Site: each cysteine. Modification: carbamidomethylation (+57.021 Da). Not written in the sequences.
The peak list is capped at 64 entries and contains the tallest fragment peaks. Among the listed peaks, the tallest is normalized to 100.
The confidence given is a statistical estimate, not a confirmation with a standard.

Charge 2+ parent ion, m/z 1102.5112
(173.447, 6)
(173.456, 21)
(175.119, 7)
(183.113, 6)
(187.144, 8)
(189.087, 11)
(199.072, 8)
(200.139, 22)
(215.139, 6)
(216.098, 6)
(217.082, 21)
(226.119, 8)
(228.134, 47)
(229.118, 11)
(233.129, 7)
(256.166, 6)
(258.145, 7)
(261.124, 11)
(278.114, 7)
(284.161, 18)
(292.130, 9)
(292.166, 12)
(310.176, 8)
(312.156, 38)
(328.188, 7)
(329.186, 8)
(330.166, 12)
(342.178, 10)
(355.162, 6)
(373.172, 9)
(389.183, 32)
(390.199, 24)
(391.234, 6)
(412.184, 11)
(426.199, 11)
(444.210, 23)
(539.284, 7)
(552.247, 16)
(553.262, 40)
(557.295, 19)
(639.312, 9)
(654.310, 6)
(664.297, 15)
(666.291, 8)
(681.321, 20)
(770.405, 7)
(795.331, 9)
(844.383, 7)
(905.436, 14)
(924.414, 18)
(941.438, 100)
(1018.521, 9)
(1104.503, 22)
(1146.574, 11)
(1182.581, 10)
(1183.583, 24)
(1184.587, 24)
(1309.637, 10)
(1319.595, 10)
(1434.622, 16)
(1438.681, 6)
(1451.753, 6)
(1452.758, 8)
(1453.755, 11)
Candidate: DTINLNVDTNYPYQYNEK
Reliability: near certain
Next best: none
Mods: none | Theoretical neutral mass: 2203.0069 Da | Intensity explained: 70% | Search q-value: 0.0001 | Species: Fusobacterium nucleatum
Fragment assignments:
187.144	TI-CO internal
189.087	a2
199.072	b2-H2O
200.139	IN-CO internal
215.139	TI internal
216.098	TN internal
217.082	b2
228.134	IN internal
233.129	YP-CO internal
258.145	y2-H2O
261.124	YP internal
278.114	NY internal
292.130	YQ internal
312.156	b3-H2O
330.166	b3
342.178	NLN internal
373.172	y3-NH3
389.183	PYQ internal
390.199	y3
426.199	b4-H2O
444.210	b4
539.284	b5-H2O
552.247	YPYQ internal
553.262	y4
557.295	b5
654.310	b6-NH3
664.297	y5-NH3
666.291	PYQYN internal
681.321	y5
770.405	b7
795.331	PYQYNE internal
844.383	y6
924.414	y7-NH3
941.438	y7
1104.503	y8
1319.595	y10
1434.622	y11

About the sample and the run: Species of origin: Fusobacterium nucleatum subsp. nucleatum ATCC 23726. Peptides were generated by digestion with trypsin. Acquisition details: instrument Orbitrap Fusion, fragmentation HCD.